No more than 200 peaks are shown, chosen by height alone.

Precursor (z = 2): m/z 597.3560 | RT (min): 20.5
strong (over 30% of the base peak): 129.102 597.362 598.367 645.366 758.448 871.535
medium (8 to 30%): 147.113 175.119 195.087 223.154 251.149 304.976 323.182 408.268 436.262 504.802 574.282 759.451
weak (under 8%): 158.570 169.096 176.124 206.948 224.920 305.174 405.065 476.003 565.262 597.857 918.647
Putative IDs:
1. KGHIITLQQR	almost certain
Modified residues: none
Elemental formula: C52H92N18O14
Calculated monoisotopic mass: 1192.7040 Da
Precursor mass error: -5.5 ppm
Share of listed intensity explained: 65%
Bonds covered: 5 of 9
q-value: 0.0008
From protein: Structural maintenance of chromosomes protein 6 (Smc6, Q924W5)
Measured neutral mass: 1192.697 Da
What each peak is: {"175.119": "y1", "645.366": "y5", "758.448": "y6", "871.535": "y7", "504.802": "y8(2+)", "323.182": "b3", "436.262": "b4", "169.096": "b2-17", "305.174": "b3-18", "408.268": "a4", "597.362": "precursor(2+)", "195.087": "internal-GH", "223.154": "internal-HI-28", "251.149": "internal-HI", "176.124": "y1 13C", "759.451": "y6 13C"}

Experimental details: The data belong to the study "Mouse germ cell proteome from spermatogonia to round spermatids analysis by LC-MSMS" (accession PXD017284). The sample material stems from Mus musculus. Protease for the digest: trypsin. Spectra from Q Exactive HF, fragmentation method HCD.